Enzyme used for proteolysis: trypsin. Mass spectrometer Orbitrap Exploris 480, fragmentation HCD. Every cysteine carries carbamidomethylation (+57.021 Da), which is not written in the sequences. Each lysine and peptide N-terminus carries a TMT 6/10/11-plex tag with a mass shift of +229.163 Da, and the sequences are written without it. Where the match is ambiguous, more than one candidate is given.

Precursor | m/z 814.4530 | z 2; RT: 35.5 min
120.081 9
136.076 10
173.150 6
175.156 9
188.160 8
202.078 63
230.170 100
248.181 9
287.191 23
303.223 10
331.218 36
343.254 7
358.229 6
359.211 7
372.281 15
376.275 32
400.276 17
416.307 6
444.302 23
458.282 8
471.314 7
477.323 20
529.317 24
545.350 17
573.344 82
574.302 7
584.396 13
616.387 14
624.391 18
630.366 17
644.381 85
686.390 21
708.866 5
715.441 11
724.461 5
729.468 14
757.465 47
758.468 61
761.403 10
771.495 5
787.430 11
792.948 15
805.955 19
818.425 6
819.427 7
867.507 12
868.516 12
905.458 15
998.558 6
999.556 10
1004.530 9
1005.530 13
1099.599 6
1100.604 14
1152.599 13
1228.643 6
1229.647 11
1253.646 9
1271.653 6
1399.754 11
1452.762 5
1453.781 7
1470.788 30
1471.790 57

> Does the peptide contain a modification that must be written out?
No reportable modification.

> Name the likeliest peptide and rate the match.
1. GIETMGSVFTK (confidence 90%)

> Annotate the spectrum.
| m/z | ion |
|---|---|
| 230.170 | intact tag |
| 376.275 | y1 |
| 529.317 | b3 |
| 287.191 | b1 |
| 477.323 | y2 |
| 624.391 | y3 |
| 400.276 | b2 |
| 630.366 | b4 |
| 905.458 | b7 |
| 372.281 | a2 |
| 868.516 | y6 iso1 |
| 867.507 | y6 |
| 761.403 | b5 |
| 1004.530 | b8 |
| 120.081 | immonium F |
| 1099.599 | y8 |
| 998.558 | y7 |
| 818.425 | b6 |
| 1228.643 | y9 |

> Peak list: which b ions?
b1, b2, b3, b4, b5, b6, b7 and b8.

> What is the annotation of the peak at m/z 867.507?
What appears at m/z 867.507 is y6, namely the last 6 residues (GSVFTK), charge 1+.

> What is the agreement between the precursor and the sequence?
The theoretical value, m/z 814.4601, yields a relative error of -8.7 ppm.

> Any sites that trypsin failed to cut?
None present.